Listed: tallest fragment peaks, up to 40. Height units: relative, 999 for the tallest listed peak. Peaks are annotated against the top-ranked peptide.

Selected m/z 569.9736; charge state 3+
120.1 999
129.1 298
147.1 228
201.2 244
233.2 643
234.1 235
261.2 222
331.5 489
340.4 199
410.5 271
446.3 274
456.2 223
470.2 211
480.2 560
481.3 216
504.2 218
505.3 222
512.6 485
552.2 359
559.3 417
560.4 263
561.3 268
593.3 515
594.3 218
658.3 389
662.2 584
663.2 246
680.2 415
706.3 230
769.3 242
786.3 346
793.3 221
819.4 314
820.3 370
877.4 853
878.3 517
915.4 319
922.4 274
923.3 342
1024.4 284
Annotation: 129.1: y1-H2O, 147.1: y1, 446.3: y4, 480.2: b4, 481.3: b4 13C, 559.3: y5, 593.3: b5, 594.3: b5 13C, 658.3: y6, 662.2: b6-H2O, 680.2: b6, 786.3: y7, 793.3: b7, 915.4: y8, 922.4: b8
Top candidate: [+57.0215]-HNGNISLEQVIDIAK
Certainty: 40%
Could also be: H[+57.0215]NGNISLEQVIDIAK, probability 35%; something unlisted, probability 25%
Positional isomers that this scan does not fully resolve.
Precursor neutral mass: 1706.899 Da

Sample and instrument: The sample comes from Exaiptasia diaphana. Sample conditions: material: host tissue fraction (symbionts removed). Peptides were produced with trypsin as the protease. Peptides were fragmented with HCD and the spectra were recorded on Orbitrap Fusion Lumos. Fragments were measured at unit resolution, so match them within 0.5 m/z.